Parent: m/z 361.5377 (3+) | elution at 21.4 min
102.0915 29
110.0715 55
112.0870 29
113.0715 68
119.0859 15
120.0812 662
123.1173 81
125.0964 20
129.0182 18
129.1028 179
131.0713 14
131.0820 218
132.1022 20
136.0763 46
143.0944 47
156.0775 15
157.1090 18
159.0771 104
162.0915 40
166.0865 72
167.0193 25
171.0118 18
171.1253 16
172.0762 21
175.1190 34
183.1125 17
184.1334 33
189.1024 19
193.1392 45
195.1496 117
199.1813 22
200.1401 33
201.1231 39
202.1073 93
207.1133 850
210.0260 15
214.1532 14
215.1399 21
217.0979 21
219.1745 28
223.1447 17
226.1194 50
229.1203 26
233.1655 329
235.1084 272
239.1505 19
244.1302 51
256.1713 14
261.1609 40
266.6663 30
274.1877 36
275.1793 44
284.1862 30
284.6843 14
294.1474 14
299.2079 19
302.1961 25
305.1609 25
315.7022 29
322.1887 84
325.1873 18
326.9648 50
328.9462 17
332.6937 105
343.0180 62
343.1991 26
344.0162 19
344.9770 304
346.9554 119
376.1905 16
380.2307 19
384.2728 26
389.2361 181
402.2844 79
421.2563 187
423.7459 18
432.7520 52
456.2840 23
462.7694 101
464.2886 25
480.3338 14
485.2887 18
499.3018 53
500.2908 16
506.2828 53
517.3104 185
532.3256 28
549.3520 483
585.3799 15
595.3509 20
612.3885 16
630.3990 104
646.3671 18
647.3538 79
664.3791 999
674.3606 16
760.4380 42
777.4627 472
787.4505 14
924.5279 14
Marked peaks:
| m/z | ion |
|---|---|
| 166.0865 | y_1 +F |
| 322.1887 | y_2 +R |
| 421.2563 | y_3 +V |
| 549.3520 | y_4 +K |
| 275.1793 | y_4^2 |
| 664.3791 | y_5 +D |
| 332.6937 | y_5^2 |
| 777.4627 | y_6 +I |
| 389.2361 | y_6^2 |
| 924.5279 | y_7 +F |
| 462.7694 | y_7^2 |
| 506.2828 | y_8^2 +S |
| 159.0771 | b_2 +AS |
| 305.1609 | y_2-NH3 |
| 532.3256 | y_4-NH3 |
| 266.6663 | y_4-NH3^2 |
| 646.3671 | y_5-H2O |
| 647.3538 | y_5-NH3 |
| 760.4380 | y_6-NH3 |
| 380.2307 | y_6-H2O^2 |
| 131.0820 | a_2 |
| 201.1231 | internal ID-CO |
| 207.1133 | internal SF-CO |
| 217.0979 | internal SF-H2O |
| 229.1203 | internal ID |
| 233.1655 | internal FI-CO |
| 235.1084 | internal SF |
| 244.1302 | internal DK |
| 261.1609 | internal FI |
| 343.1991 | internal DKV |
| 376.1905 | internal FID |
| 384.2728 | internal KVR |
| 456.2840 | internal IDKV |
| 499.3018 | internal DKVR |
| 112.0870 | imm(R-NH3) |
| 120.0812 | imm(F) |
Ranked matches:
  ASFIDKVRF	very strong
Modifications: none
Formula: C51H79N13O13
Precursor error: -0.7 ppm
Matched intensity: 68%
Cleavages seen: 8 of 8

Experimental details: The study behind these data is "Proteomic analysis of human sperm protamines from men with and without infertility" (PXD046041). Organism(s): Homo sapiens. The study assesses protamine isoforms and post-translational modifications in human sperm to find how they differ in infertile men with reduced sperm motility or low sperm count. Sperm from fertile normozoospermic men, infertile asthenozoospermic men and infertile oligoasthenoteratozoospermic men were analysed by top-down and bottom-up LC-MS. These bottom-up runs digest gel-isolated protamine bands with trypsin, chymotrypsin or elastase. The digesting enzyme was chymotrypsin. Run on Orbitrap Fusion Lumos.